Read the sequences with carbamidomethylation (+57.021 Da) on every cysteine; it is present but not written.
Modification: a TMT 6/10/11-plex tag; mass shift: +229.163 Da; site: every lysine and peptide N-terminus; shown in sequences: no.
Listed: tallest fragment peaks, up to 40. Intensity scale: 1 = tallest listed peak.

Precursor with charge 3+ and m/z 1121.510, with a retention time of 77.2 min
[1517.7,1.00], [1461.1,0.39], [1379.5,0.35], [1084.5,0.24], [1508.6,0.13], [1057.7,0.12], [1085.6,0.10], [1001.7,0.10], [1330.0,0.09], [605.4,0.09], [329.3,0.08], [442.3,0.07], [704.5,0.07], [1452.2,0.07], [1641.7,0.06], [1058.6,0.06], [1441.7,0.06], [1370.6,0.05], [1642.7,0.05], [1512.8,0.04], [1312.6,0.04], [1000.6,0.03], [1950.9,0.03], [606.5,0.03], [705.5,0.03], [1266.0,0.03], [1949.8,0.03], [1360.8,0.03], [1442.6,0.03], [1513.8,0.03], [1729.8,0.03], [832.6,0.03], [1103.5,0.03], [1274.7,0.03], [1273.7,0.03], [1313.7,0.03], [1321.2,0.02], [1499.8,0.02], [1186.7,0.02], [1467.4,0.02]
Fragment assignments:
m/z 329.3: y(3)
m/z 442.3: y(4)
m/z 605.4: y(5)
m/z 606.5: y(5) M+1
m/z 704.5: y(6)
m/z 705.5: y(6) M+1
m/z 832.6: y(7)
m/z 1000.6: y(9)
m/z 1001.7: b(16)++
m/z 1057.7: y(10)
m/z 1058.6: y(10) M+1
m/z 1186.7: y(11)
m/z 1266.0: b(22)++
m/z 1273.7: y(12)
m/z 1313.7: b(9)
m/z 1321.2: b(23)-H2O++
m/z 1330.0: b(23)++
m/z 1360.8: y(13)
m/z 1370.6: b(24)-H2O++
m/z 1379.5: b(24)++
m/z 1452.2: b(25)-H2O++
m/z 1461.1: b(25)++
m/z 1508.6: b(26)-H2O++
m/z 1517.7: b(26)++
m/z 1729.8: b(13)
Putative peptide: RTCETGEPMEAESGDTSSEGPAQVYLPGR and a sodium ion in place of a proton (+21.982 Da), position not fixed by the fragments
Confidence in the match: fairly high
From protein: Glutamate-rich WD repeat-containing protein 1 (GRWD1, Q9BQ67) | Location: 9-37 | Species: Homo sapiens

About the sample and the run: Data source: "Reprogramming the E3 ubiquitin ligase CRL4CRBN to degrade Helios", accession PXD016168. organism=Homo sapiens. The peptides result from digestion with trypsin. These are CID spectra acquired on Orbitrap Fusion Lumos. Fragment masses are of low resolution, good to about 0.5 m/z.